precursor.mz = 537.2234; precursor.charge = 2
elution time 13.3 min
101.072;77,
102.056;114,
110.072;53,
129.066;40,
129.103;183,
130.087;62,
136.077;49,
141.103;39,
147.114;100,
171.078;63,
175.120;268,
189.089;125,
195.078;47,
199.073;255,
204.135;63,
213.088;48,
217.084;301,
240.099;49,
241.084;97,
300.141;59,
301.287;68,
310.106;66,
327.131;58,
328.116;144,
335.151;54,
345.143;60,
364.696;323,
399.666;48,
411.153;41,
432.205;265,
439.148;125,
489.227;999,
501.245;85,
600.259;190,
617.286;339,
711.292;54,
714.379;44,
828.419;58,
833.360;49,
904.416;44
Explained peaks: 175.120 y1 +R | 335.151 y2 +C[Carbamidomethyl] | 432.205 y3 +P | 489.227 y4 +G | 617.286 y5 +Q | 833.360 y7 +SE | 241.084 b2 +[Gln->pyro-Glu]-QE | 328.116 b3 +S | 600.259 y5-NH3 | 310.106 b3-H2O | 439.148 b4-H2O | 213.088 a2 | 189.089 int. ES-CO | 199.073 int. ES-H2O | 217.084 int. ES | 327.131 int. SEQ-H2O | 345.143 int. SEQ | 101.072 immonium Q | 102.056 immonium E
Call: [Gln->pyro-Glu]-QESEQGPC[Carbamidomethyl]R
P(correct): 99%
Calculated monoisotopic mass: 1072.4244 Da | Precursor mass error: +7.3 ppm | Intensity explained: 70% | Bond coverage: 7 of 8 | Neutral mass: 1072.432 Da

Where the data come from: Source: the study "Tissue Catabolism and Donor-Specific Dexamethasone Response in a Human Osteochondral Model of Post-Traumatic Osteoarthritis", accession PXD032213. The biological source of the sample is Homo sapiens. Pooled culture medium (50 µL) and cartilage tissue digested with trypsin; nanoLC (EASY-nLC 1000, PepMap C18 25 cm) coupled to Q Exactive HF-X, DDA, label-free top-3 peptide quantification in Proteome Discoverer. Sample details: material: explant culture medium; clinical group: normal (Collins grade 0-1); treatment: mechanical injury + TNF-alpha/IL-6/sIL-6R; dose: 60% strain impact; 25 ng/mL TNF-alpha + 50 ng/mL IL-6 + 250 ng/mL sIL-6R; time: pooled medium days 3-21; medium: low-glucose phenol red-free DMEM. The protein sample was treated with trypsin for digestion. The peptide ions were fragmented by HCD; the mass spectrometer was Q Exactive HF-X.